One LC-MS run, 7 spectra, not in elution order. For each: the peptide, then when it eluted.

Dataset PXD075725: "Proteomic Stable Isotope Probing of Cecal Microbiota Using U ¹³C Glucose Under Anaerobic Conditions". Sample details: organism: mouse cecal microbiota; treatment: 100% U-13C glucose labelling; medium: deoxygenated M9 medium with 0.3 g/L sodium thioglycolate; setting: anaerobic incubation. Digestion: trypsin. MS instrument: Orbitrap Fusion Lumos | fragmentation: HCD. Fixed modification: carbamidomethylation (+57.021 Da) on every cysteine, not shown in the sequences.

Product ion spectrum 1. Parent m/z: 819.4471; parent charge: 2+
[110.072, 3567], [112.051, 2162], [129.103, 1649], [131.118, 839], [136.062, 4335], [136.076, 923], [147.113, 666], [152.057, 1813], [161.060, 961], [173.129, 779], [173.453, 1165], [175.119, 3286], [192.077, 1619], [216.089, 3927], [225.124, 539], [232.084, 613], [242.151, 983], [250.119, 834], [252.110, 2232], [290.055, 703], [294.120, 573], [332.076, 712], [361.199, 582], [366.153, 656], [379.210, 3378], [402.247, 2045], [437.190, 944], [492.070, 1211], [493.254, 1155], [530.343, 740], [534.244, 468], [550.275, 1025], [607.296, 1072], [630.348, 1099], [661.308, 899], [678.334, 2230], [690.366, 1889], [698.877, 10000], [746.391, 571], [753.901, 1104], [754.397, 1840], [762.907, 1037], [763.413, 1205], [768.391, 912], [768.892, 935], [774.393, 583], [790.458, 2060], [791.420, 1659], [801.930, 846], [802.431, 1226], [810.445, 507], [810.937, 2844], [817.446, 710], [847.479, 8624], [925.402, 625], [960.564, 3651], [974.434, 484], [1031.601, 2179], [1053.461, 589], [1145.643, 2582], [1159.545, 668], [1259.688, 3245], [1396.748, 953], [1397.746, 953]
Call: IQHNNAIGPYKGGIR
Estimated confidence: 99%
Fragment matches:
[110.072, 3567] imm. H, [112.051, 2162] ?, [129.103, 1649] ?, [131.118, 839] ?, [136.062, 4335] ?, [136.076, 923] imm. Y, [147.113, 666] ?, [152.057, 1813] ?, [161.060, 961] ?, [173.129, 779] ?, [173.453, 1165] ?, [175.119, 3286] y1, [192.077, 1619] ?, [216.089, 3927] ?, [225.124, 539] b2-NH3, [232.084, 613] ?, [242.151, 983] b2, [250.119, 834] ?, [252.110, 2232] HN internal, [290.055, 703] ?, [294.120, 573] ?, [332.076, 712] ?, [361.199, 582] b3-H2O, [366.153, 656] HNN internal, [379.210, 3378] b3, [402.247, 2045] y4, [437.190, 944] HNNA internal, [492.070, 1211] ?, [493.254, 1155] b4, [530.343, 740] y5, [534.244, 468] ?, [550.275, 1025] ?, [607.296, 1072] b5, [630.348, 1099] y12^2+, [661.308, 899] b6-NH3, [678.334, 2230] b6, [690.366, 1889] y13-NH3^2+, [698.877, 10000] y13^2+, [746.391, 571] ?, [753.901, 1104] ?, [754.397, 1840] y14-NH3^2+, [762.907, 1037] y14^2+, [763.413, 1205] y14^2+ isotope, [768.391, 912] ?, [768.892, 935] ?, [774.393, 583] b7-NH3, [790.458, 2060] y7, [791.420, 1659] b7, [801.930, 846] ?, [802.431, 1226] ?, [810.445, 507] precursor-H2O^2+, [810.937, 2844] precursor-NH3^2+, [817.446, 710] ?, [847.479, 8624] y8, [925.402, 625] ?, [960.564, 3651] y9, [974.434, 484] ?, [1031.601, 2179] y10, [1053.461, 589] ?, [1145.643, 2582] y11, [1159.545, 668] ?, [1259.688, 3245] y12, [1396.748, 953] y13, [1397.746, 953] y13 isotope
RT: 12.5 min

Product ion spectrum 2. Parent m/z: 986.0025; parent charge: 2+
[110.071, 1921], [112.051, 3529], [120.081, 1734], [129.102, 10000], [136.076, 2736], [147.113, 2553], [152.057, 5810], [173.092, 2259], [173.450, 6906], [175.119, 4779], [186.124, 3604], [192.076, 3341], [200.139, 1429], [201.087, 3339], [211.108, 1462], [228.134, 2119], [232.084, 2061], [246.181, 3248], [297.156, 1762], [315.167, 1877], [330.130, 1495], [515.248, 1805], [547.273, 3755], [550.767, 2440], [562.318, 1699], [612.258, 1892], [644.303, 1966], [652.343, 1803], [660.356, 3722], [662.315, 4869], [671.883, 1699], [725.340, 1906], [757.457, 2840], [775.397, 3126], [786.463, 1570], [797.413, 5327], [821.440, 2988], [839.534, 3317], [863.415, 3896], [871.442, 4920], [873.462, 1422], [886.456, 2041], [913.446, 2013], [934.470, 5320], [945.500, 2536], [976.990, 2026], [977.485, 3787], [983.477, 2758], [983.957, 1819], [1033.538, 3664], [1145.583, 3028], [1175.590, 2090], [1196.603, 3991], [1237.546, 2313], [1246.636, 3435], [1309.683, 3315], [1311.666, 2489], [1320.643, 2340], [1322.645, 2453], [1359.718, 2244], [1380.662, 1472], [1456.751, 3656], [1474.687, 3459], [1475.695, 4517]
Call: AEEGKFLYVHHLGEDVK
Estimated confidence: 99%
Fragment matches:
[110.071, 1921] imm. H, [112.051, 3529] ?, [120.081, 1734] imm. F, [129.102, 10000] y1-H2O, [136.076, 2736] imm. Y, [147.113, 2553] y1, [152.057, 5810] ?, [173.092, 2259] a2, [173.450, 6906] ?, [175.119, 4779] ?, [186.124, 3604] GK internal, [192.076, 3341] ?, [200.139, 1429] ?, [201.087, 3339] b2, [211.108, 1462] ?, [228.134, 2119] ?, [232.084, 2061] ?, [246.181, 3248] y2, [297.156, 1762] EGK-H2O internal, [315.167, 1877] EGK internal, [330.130, 1495] b3, [515.248, 1805] b5, [547.273, 3755] y5, [550.767, 2440] ?, [562.318, 1699] ?, [612.258, 1892] ?, [644.303, 1966] b6-H2O, [652.343, 1803] ?, [660.356, 3722] y6, [662.315, 4869] b6, [671.883, 1699] ?, [725.340, 1906] ?, [757.457, 2840] ?, [775.397, 3126] b7, [786.463, 1570] ?, [797.413, 5327] y7, [821.440, 2988] y14^2+, [839.534, 3317] ?, [863.415, 3896] b15^2+, [871.442, 4920] ?, [873.462, 1422] ?, [886.456, 2041] ?, [913.446, 2013] ?, [934.470, 5320] y8, [945.500, 2536] ?, [976.990, 2026] precursor-H2O^2+, [977.485, 3787] precursor-NH3^2+, [983.477, 2758] ?, [983.957, 1819] ?, [1033.538, 3664] y9, [1145.583, 3028] ?, [1175.590, 2090] ?, [1196.603, 3991] y10, [1237.546, 2313] ?, [1246.636, 3435] ?, [1309.683, 3315] y11, [1311.666, 2489] ?, [1320.643, 2340] ?, [1322.645, 2453] ?, [1359.718, 2244] ?, [1380.662, 1472] ?, [1456.751, 3656] y12, [1474.687, 3459] ?, [1475.695, 4517] ?
Another precursor seems to contribute: MQTNHLTGLTDAQVAQSR/2 at m/z 985.99, with y1 175.119, b5 612.258, b6 725.340, y11 1145.583, y12 1246.636, y13 1359.718
RT: 25.8 min

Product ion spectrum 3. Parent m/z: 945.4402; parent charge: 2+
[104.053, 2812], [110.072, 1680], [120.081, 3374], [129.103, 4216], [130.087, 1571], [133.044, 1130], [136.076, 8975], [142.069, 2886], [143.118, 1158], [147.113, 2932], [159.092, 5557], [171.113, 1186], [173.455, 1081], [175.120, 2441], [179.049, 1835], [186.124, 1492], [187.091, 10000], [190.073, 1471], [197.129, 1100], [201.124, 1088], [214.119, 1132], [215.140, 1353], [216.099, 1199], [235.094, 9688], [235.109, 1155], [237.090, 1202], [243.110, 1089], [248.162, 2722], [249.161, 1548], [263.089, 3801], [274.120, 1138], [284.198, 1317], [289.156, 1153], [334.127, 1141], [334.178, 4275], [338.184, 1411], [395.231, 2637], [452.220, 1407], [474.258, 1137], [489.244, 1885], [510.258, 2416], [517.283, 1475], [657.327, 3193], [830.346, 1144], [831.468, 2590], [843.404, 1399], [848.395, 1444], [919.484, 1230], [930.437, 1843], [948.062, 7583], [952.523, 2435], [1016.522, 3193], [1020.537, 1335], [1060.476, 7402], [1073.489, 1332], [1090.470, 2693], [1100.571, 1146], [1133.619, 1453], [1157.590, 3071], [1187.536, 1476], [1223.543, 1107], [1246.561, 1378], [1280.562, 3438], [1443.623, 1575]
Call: LGYLYGYPDMLDANER
Estimated confidence: 99%
Fragment matches:
[104.053, 2812] imm. M, [110.072, 1680] ?, [120.081, 3374] ?, [129.103, 4216] ?, [130.087, 1571] ?, [133.044, 1130] ?, [136.076, 8975] imm. Y, [142.069, 2886] ?, [143.118, 1158] a2, [147.113, 2932] ?, [159.092, 5557] ?, [171.113, 1186] b2, [173.455, 1081] ?, [175.120, 2441] y1, [179.049, 1835] ?, [186.124, 1492] ?, [187.091, 10000] ?, [190.073, 1471] ?, [197.129, 1100] ?, [201.124, 1088] ?, [214.119, 1132] ?, [215.140, 1353] ?, [216.099, 1199] ?, [235.094, 9688] ?, [235.109, 1155] ?, [237.090, 1202] ?, [243.110, 1089] ?, [248.162, 2722] ?, [249.161, 1548] ?, [263.089, 3801] ?, [274.120, 1138] ?, [284.198, 1317] ?, [289.156, 1153] ?, [334.127, 1141] ?, [334.178, 4275] b3, [338.184, 1411] ?, [395.231, 2637] ?, [452.220, 1407] ?, [474.258, 1137] ?, [489.244, 1885] y4, [510.258, 2416] ?, [517.283, 1475] ?, [657.327, 3193] ?, [830.346, 1144] ?, [831.468, 2590] ?, [843.404, 1399] ?, [848.395, 1444] y7, [919.484, 1230] ?, [930.437, 1843] ?, [948.062, 7583] ?, [952.523, 2435] ?, [1016.522, 3193] ?, [1020.537, 1335] ?, [1060.476, 7402] y9, [1073.489, 1332] ?, [1090.470, 2693] ?, [1100.571, 1146] ?, [1133.619, 1453] ?, [1157.590, 3071] ?, [1187.536, 1476] ?, [1223.543, 1107] y10, [1246.561, 1378] ?, [1280.562, 3438] y11, [1443.623, 1575] y12
Another precursor seems to contribute: MMAGNEGTYHYSNEGVCSWFDFTK/3 at m/z 944.39, with y1 147.113, y2 248.162, b2 263.089, b3 334.127, y3 395.231, y4 510.258, y5 657.327, y6 843.404, y7 930.437, y8 1090.470, y10 1246.561
RT: 68.2 min

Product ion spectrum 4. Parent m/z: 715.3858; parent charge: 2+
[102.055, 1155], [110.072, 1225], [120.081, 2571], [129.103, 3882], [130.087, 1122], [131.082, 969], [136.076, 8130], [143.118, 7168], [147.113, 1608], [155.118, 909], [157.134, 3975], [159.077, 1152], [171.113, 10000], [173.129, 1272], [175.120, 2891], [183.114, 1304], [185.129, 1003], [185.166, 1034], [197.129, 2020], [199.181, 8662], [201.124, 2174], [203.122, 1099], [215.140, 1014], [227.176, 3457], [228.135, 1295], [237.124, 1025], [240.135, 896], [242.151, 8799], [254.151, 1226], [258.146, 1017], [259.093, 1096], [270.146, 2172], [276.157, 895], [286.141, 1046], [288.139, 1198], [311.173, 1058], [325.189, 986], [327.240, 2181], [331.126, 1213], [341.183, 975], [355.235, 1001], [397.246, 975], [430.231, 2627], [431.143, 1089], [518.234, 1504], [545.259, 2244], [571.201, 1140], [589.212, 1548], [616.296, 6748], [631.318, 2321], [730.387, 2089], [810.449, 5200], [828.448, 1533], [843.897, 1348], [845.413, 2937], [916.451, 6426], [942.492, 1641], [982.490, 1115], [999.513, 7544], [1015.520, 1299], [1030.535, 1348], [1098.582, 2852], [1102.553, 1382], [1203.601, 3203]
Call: LITSVADVINNDR
Estimated confidence: 99%
Fragment matches:
[102.055, 1155] ?, [110.072, 1225] ?, [120.081, 2571] ?, [129.103, 3882] ?, [130.087, 1122] ?, [131.082, 969] ?, [136.076, 8130] ?, [143.118, 7168] ?, [147.113, 1608] ?, [155.118, 909] ?, [157.134, 3975] ?, [159.077, 1152] ?, [171.113, 10000] ?, [173.129, 1272] ?, [175.120, 2891] y1, [183.114, 1304] ?, [185.129, 1003] ?, [185.166, 1034] ?, [197.129, 2020] ?, [199.181, 8662] a2, [201.124, 2174] ?, [203.122, 1099] ?, [215.140, 1014] ?, [227.176, 3457] b2, [228.135, 1295] ?, [237.124, 1025] ?, [240.135, 896] SVA-H2O internal, [242.151, 8799] ?, [254.151, 1226] ?, [258.146, 1017] SVA internal, [259.093, 1096] ?, [270.146, 2172] ?, [276.157, 895] ?, [286.141, 1046] VAD internal, [288.139, 1198] ?, [311.173, 1058] ?, [325.189, 986] ?, [327.240, 2181] ?, [331.126, 1213] ?, [341.183, 975] ?, [355.235, 1001] ?, [397.246, 975] b4-H2O, [430.231, 2627] ?, [431.143, 1089] ?, [518.234, 1504] y4, [545.259, 2244] ?, [571.201, 1140] ?, [589.212, 1548] ?, [616.296, 6748] ?, [631.318, 2321] y5, [730.387, 2089] y6, [810.449, 5200] ?, [828.448, 1533] ?, [843.897, 1348] ?, [845.413, 2937] y7, [916.451, 6426] y8, [942.492, 1641] ?, [982.490, 1115] ?, [999.513, 7544] ?, [1015.520, 1299] y9, [1030.535, 1348] ?, [1098.582, 2852] ?, [1102.553, 1382] y10, [1203.601, 3203] y11
RT: 50.0 min

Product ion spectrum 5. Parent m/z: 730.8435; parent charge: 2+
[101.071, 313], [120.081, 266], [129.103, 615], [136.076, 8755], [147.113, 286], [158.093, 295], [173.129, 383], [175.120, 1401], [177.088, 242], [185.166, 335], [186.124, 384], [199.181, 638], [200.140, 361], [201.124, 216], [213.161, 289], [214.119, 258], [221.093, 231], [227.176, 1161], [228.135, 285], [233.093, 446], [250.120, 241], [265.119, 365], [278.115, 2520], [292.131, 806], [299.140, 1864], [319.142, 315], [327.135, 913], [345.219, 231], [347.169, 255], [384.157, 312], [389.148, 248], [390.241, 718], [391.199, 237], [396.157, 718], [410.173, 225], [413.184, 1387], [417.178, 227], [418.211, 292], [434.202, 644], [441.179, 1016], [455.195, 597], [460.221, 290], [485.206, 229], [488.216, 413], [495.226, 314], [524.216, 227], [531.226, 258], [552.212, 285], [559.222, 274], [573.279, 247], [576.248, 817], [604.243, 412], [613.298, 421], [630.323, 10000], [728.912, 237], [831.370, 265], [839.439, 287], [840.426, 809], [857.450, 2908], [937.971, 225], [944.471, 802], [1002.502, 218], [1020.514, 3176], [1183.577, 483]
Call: GGYYYQVPVSGDR
Estimated confidence: 99%
Fragment matches:
[101.071, 313] imm. Q, [120.081, 266] ?, [129.103, 615] ?, [136.076, 8755] imm. Y, [147.113, 286] ?, [158.093, 295] y1-NH3, [173.129, 383] ?, [175.120, 1401] y1, [177.088, 242] ?, [185.166, 335] ?, [186.124, 384] ?, [199.181, 638] ?, [200.140, 361] QV-CO internal, [201.124, 216] ?, [213.161, 289] ?, [214.119, 258] ?, [221.093, 231] GY internal, [227.176, 1161] ?, [228.135, 285] QV internal, [233.093, 446] ?, [250.120, 241] a3, [265.119, 365] ?, [278.115, 2520] b3, [292.131, 806] YQ internal, [299.140, 1864] YY-CO internal, [319.142, 315] ?, [327.135, 913] YY internal, [345.219, 231] ?, [347.169, 255] y3, [384.157, 312] GYY internal, [389.148, 248] ?, [390.241, 718] ?, [391.199, 237] YQV internal, [396.157, 718] ?, [410.173, 225] ?, [413.184, 1387] a4, [417.178, 227] y4-NH3, [418.211, 292] ?, [434.202, 644] y4, [441.179, 1016] b4, [455.195, 597] YYQ internal, [460.221, 290] ?, [485.206, 229] ?, [488.216, 413] ?, [495.226, 314] ?, [524.216, 227] ?, [531.226, 258] ?, [552.212, 285] ?, [559.222, 274] ?, [573.279, 247] ?, [576.248, 817] a5, [604.243, 412] b5, [613.298, 421] y6-NH3, [630.323, 10000] y6, [728.912, 237] ?, [831.370, 265] b7, [839.439, 287] y8-H2O, [840.426, 809] y8-NH3, [857.450, 2908] y8, [937.971, 225] ?, [944.471, 802] ?, [1002.502, 218] y9-H2O, [1020.514, 3176] y9, [1183.577, 483] y10
RT: 33.0 min

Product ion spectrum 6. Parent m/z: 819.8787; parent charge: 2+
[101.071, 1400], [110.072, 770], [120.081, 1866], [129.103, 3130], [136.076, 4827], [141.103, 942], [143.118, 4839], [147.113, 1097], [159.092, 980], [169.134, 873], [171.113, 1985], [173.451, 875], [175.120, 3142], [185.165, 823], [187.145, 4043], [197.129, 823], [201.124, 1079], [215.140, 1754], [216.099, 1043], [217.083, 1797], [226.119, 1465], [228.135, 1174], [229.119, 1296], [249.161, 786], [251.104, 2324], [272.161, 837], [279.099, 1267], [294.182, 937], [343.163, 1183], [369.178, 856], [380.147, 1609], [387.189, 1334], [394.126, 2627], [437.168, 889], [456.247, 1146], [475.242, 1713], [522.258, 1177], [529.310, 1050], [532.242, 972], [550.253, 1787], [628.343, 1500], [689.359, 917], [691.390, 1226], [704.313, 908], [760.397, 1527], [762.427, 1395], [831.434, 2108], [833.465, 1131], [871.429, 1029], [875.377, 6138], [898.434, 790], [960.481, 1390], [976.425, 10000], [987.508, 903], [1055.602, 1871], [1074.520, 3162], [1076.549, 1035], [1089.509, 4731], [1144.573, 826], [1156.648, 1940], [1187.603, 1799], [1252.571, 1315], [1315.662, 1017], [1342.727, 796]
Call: GITDYLTGNNDNWR
Estimated confidence: 99%
Fragment matches:
[101.071, 1400] ?, [110.072, 770] ?, [120.081, 1866] ?, [129.103, 3130] ?, [136.076, 4827] imm. Y, [141.103, 942] ?, [143.118, 4839] a2, [147.113, 1097] ?, [159.092, 980] imm. W, [169.134, 873] ?, [171.113, 1985] b2, [173.451, 875] ?, [175.120, 3142] y1, [185.165, 823] ?, [187.145, 4043] IT-CO internal, [197.129, 823] IT-H2O internal, [201.124, 1079] ?, [215.140, 1754] IT internal, [216.099, 1043] ?, [217.083, 1797] TD internal, [226.119, 1465] ?, [228.135, 1174] ?, [229.119, 1296] ?, [249.161, 786] ?, [251.104, 2324] DY-CO internal, [272.161, 837] b3, [279.099, 1267] DY internal, [294.182, 937] ?, [343.163, 1183] ?, [369.178, 856] b4-H2O, [380.147, 1609] TDY internal, [387.189, 1334] b4, [394.126, 2627] ?, [437.168, 889] ?, [456.247, 1146] ?, [475.242, 1713] y3, [522.258, 1177] a5, [529.310, 1050] ?, [532.242, 972] b5-H2O, [550.253, 1787] b5, [628.343, 1500] ?, [689.359, 917] ?, [691.390, 1226] ?, [704.313, 908] y5, [760.397, 1527] ?, [762.427, 1395] ?, [831.434, 2108] ?, [833.465, 1131] ?, [871.429, 1029] ?, [875.377, 6138] y7, [898.434, 790] ?, [960.481, 1390] ?, [976.425, 10000] y8, [987.508, 903] ?, [1055.602, 1871] ?, [1074.520, 3162] ?, [1076.549, 1035] ?, [1089.509, 4731] y9, [1144.573, 826] ?, [1156.648, 1940] ?, [1187.603, 1799] ?, [1252.571, 1315] y10, [1315.662, 1017] ?, [1342.727, 796] ?
RT: 57.4 min

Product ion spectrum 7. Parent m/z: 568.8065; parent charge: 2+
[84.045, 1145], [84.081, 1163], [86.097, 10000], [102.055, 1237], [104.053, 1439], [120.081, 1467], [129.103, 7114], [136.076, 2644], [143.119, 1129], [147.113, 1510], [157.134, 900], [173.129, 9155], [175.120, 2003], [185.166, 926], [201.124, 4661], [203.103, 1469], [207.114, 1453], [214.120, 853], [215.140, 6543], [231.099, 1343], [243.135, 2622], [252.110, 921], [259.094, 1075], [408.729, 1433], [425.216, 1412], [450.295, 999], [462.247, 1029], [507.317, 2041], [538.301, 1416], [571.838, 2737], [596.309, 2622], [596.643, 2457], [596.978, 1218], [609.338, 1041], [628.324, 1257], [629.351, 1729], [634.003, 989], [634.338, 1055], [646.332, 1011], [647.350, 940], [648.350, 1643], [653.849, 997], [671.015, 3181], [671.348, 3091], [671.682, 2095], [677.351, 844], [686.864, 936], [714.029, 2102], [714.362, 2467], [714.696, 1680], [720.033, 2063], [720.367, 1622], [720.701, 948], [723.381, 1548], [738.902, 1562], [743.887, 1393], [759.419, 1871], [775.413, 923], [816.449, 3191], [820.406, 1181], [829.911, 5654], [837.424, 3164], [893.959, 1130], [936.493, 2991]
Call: SIVNNALSYR
Estimated confidence: 99%
Fragment matches:
[84.045, 1145] ?, [84.081, 1163] ?, [86.097, 10000] imm. L/I, [102.055, 1237] ?, [104.053, 1439] ?, [120.081, 1467] ?, [129.103, 7114] ?, [136.076, 2644] imm. Y, [143.119, 1129] ?, [147.113, 1510] ?, [157.134, 900] ?, [173.129, 9155] a2, [175.120, 2003] y1, [185.166, 926] ?, [201.124, 4661] b2, [203.103, 1469] ?, [207.114, 1453] ?, [214.120, 853] ?, [215.140, 6543] ?, [231.099, 1343] ?, [243.135, 2622] ?, [252.110, 921] ?, [259.094, 1075] ?, [408.729, 1433] ?, [425.216, 1412] y3, [450.295, 999] ?, [462.247, 1029] ?, [507.317, 2041] ?, [538.301, 1416] y4, [571.838, 2737] ?, [596.309, 2622] ?, [596.643, 2457] ?, [596.978, 1218] ?, [609.338, 1041] y5, [628.324, 1257] ?, [629.351, 1729] ?, [634.003, 989] ?, [634.338, 1055] ?, [646.332, 1011] ?, [647.350, 940] ?, [648.350, 1643] ?, [653.849, 997] ?, [671.015, 3181] ?, [671.348, 3091] ?, [671.682, 2095] ?, [677.351, 844] ?, [686.864, 936] ?, [714.029, 2102] ?, [714.362, 2467] ?, [714.696, 1680] ?, [720.033, 2063] ?, [720.367, 1622] ?, [720.701, 948] ?, [723.381, 1548] y6, [738.902, 1562] ?, [743.887, 1393] ?, [759.419, 1871] ?, [775.413, 923] ?, [816.449, 3191] ?, [820.406, 1181] ?, [829.911, 5654] ?, [837.424, 3164] y7, [893.959, 1130] ?, [936.493, 2991] y8
RT: 33.8 min